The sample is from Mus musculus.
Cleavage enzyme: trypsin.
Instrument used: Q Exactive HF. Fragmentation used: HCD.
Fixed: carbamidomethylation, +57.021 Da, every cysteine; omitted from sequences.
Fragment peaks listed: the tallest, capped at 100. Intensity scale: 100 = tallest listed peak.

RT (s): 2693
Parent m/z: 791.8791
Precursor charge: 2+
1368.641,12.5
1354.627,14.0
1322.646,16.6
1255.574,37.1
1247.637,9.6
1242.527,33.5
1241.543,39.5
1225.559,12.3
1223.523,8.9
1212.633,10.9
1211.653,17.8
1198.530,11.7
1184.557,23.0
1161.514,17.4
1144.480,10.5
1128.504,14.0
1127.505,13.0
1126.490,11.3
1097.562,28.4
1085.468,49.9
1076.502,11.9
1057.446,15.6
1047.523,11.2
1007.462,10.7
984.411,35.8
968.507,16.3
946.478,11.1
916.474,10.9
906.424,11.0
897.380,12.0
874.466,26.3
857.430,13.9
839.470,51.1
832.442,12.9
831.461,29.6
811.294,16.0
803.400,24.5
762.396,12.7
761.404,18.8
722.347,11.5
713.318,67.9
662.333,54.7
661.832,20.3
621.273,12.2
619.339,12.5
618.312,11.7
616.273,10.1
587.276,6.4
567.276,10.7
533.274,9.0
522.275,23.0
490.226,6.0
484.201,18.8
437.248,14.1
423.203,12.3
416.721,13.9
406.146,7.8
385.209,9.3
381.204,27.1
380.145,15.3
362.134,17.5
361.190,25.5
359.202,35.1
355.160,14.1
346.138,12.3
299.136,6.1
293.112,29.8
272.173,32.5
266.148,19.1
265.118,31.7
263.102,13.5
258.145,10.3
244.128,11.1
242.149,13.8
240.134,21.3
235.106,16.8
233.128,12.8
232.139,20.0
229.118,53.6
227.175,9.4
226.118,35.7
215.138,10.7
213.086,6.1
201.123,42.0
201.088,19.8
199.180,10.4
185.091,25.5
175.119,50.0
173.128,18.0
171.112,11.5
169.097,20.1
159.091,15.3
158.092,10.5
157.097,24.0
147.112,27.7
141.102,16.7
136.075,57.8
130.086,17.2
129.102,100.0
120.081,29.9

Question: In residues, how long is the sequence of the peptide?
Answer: It contains 14 residues.

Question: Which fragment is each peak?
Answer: 175.119 is y_1 +R, 437.248 is y_3 +YV, 897.380 is y_7, 984.411 is y_8 +S, 1085.468 is y_9 +T, 1198.530 is y_10 +L, 1255.574 is y_11 +G, 1354.627 is y_12 +V, 229.118 is b_2 +VE, 385.209 is b_4 +VG, 158.092 is y_1-NH3, 484.201 is y_8-NH3++, 1128.504 is b_11-H2O, 201.123 is a_2, 136.075 is immonium Y

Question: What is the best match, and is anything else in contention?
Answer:
* VEVGLTSCQGDYVR [99%]

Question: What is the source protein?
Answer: Pre-mRNA-splicing factor ATP-dependent RNA helicase DHX16 (Dhx16, Q921Y1), residues 928 to 941; number of other genes with the same peptide: 1.

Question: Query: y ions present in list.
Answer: y1, y3, y7, y8, y9, y10, y11 and y12.

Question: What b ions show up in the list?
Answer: b2 and b4.